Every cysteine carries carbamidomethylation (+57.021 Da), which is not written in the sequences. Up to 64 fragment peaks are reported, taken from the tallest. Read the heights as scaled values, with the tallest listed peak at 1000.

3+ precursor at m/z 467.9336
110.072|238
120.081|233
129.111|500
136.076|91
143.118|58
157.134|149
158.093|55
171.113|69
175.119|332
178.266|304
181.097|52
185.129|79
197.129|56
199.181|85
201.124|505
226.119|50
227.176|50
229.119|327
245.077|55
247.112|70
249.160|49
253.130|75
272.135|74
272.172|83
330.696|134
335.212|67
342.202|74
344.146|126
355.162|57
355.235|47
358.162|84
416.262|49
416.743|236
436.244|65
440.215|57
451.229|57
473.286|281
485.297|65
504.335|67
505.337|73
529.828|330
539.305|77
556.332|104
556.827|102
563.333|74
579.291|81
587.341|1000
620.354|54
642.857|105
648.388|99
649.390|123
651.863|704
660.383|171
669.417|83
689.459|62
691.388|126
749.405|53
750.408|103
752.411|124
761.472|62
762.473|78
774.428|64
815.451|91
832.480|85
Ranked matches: {"VEDLLYLAGRPR": "99%"}
PTMs: none
Chemical formula: C63H104N18O18
Monoisotopic mass: 1400.7776 Da
From protein: Uroporphyrinogen-III synthase (hemD, Q2K3D5)
Residues: 116-127
Species: Rhizobium etli
Peak identities:
110.072|238 = unknown
120.081|233 = unknown
129.111|500 = unknown
136.076|91 = imm. Y
143.118|58 = unknown
157.134|149 = internal-LA-CO
158.093|55 = y1-NH3
171.113|69 = unknown
175.119|332 = y1
178.266|304 = unknown
181.097|52 = unknown
185.129|79 = internal-LA
197.129|56 = unknown
199.181|85 = internal-LL-CO
201.124|505 = a2
226.119|50 = unknown
227.176|50 = internal-LL
229.119|327 = b2
245.077|55 = internal-ED
247.112|70 = unknown
249.160|49 = unknown
253.130|75 = unknown
272.135|74 = unknown
272.172|83 = y2
330.696|134 = unknown
335.212|67 = y6(2+)
342.202|74 = internal-DLL
344.146|126 = b3
355.162|57 = unknown
355.235|47 = unknown
358.162|84 = internal-EDL
416.262|49 = unknown
416.743|236 = y7(2+)
436.244|65 = unknown
440.215|57 = unknown
451.229|57 = unknown
473.286|281 = y8(2+)
485.297|65 = y4
504.335|67 = unknown
505.337|73 = unknown
529.828|330 = y9(2+)
539.305|77 = y5-NH3
556.332|104 = y5
556.827|102 = unknown
563.333|74 = unknown
579.291|81 = unknown
587.341|1000 = y10(2+)
620.354|54 = unknown
642.857|105 = y11-H2O(2+)
648.388|99 = unknown
649.390|123 = unknown
651.863|704 = y11(2+)
660.383|171 = unknown
669.417|83 = y6
689.459|62 = unknown
691.388|126 = unknown
749.405|53 = unknown
750.408|103 = unknown
752.411|124 = unknown
761.472|62 = unknown
762.473|78 = unknown
774.428|64 = unknown
815.451|91 = y7-NH3
832.480|85 = y7

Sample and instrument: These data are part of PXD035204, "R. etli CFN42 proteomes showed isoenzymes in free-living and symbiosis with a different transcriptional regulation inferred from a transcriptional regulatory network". The sample material stems from Rhizobium etli CFN 42. Experimental condition: strain: CFN42; material: free-living cells; setting: free-living culture; time: 6 h growth; medium: minimal medium with ammonium chloride and succinate. Digested with trypsin. Acquisition details: instrument LTQ, fragmentation HCD.